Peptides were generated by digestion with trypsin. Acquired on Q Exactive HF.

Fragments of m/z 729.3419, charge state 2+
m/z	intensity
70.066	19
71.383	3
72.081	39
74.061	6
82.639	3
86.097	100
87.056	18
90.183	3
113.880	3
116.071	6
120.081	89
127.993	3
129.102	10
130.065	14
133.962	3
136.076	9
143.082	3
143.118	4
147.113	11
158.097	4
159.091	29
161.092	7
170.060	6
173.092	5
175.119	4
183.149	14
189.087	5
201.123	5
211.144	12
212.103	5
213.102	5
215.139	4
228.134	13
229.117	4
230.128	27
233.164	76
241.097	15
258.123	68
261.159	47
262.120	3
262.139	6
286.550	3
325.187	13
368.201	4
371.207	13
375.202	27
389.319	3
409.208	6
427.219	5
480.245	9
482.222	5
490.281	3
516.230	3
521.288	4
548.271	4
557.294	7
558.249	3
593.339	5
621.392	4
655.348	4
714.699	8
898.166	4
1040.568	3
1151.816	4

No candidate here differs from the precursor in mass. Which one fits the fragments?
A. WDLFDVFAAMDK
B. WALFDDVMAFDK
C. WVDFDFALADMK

Choose B, WALFDDVMAFDK. Series b and y, matched ions: 2 for A, 6 for B and 1 for C.

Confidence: 99%
Explained peaks: y1 +K 147.113, y2 +D 262.139, y3 +F 409.208, y4 +A 480.245, b2 +WA 258.123, b3 +L 371.207, y1-H2O 129.102, a2 230.128, int. LF-CO 233.164, int. LF 261.159, imm. V 72.081, imm. L/I 86.097, imm. F 120.081, imm. W 159.091